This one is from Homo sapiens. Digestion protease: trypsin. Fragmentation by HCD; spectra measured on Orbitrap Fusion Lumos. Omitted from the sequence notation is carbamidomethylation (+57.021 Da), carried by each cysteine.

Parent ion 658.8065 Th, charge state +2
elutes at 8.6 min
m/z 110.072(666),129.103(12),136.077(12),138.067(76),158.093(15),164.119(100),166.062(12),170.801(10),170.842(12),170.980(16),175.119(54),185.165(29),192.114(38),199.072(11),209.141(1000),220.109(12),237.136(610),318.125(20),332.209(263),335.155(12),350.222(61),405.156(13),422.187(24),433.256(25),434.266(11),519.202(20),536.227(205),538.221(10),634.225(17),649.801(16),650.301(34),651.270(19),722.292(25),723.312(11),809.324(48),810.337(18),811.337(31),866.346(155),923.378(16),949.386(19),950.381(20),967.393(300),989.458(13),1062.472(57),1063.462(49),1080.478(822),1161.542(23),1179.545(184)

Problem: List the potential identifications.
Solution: {"HVLTGSADNSCR": 0.99}

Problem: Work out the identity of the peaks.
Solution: 110.07 imm H, 158.09 y1-NH3, 175.12 y1, 209.14 a2, 237.14 b2, 318.13 y2-NH3, 332.21 b3-H2O, 335.16 y2, 350.22 b3, 422.19 y3, 433.26 b4-H2O, 519.20 y4-NH3, 536.23 y4, 634.23 y5-NH3, 649.80 parent-H2O++, 722.29 y6, 809.32 y7, 866.35 y8, 949.39 y9-H2O, 967.39 y9, 1062.47 y10-H2O, 1080.48 y10, 1161.54 y11-H2O, 1179.55 y11

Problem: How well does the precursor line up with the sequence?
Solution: The m/z calculates to 658.8042, so the error is +3.5 ppm.

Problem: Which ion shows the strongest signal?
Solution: That peak, m/z 209.141, is a2: the first 2 residues (HV), charge 1+, minus CO.

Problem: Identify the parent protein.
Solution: Eukaryotic translation initiation factor 3 subunit I (EIF3I, Q13347), residues 66 to 77.